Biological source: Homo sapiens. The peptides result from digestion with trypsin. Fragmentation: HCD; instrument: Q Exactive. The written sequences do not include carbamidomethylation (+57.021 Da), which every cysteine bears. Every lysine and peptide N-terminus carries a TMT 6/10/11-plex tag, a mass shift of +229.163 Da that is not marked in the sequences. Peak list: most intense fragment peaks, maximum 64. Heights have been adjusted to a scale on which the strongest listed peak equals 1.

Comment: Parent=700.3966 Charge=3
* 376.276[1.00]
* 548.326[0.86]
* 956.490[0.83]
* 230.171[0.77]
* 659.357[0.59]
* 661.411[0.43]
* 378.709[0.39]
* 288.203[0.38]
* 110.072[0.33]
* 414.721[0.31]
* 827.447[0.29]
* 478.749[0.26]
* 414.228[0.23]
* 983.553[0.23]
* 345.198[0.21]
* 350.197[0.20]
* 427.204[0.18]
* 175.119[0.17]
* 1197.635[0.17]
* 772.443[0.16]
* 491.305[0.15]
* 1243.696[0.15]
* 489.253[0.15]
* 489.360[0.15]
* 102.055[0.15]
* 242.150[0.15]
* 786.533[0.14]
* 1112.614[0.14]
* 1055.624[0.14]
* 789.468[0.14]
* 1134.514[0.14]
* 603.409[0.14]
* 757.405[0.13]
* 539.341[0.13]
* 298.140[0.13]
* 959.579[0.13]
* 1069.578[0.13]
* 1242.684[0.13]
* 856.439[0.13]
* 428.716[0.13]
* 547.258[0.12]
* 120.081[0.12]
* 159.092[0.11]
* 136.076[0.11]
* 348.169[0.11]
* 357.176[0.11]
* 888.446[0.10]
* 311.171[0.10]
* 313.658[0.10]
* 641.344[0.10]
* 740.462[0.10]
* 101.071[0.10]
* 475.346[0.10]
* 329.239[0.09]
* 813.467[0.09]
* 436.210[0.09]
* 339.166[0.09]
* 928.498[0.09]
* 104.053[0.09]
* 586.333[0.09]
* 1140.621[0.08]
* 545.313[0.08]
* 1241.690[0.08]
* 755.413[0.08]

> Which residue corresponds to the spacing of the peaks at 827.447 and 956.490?
Delta = 129.043; match: glutamate (E) (residue mass 129.043).

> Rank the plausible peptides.
VSEGGPAEIAGLQIGDK (0.99)

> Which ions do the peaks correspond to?
376.276 (y1); 548.326 (y3); 956.490 (b8); 230.171 (cleaved tag); 659.357 (b5); 661.411 (y4); 827.447 (b7); 1197.635 (b11); 772.443 (y5-NH3); 491.305 (y2); 102.055 (immonium E); 242.150 (IAG internal); 1112.614 (a10); 789.468 (y5); 298.140 (PAE internal); 959.579 (y7); 1069.578 (b9); 641.344 (b5-H2O); 101.071 (immonium Q); 329.239 (b1); 928.498 (a8); 1140.621 (b10); 545.313 (b3)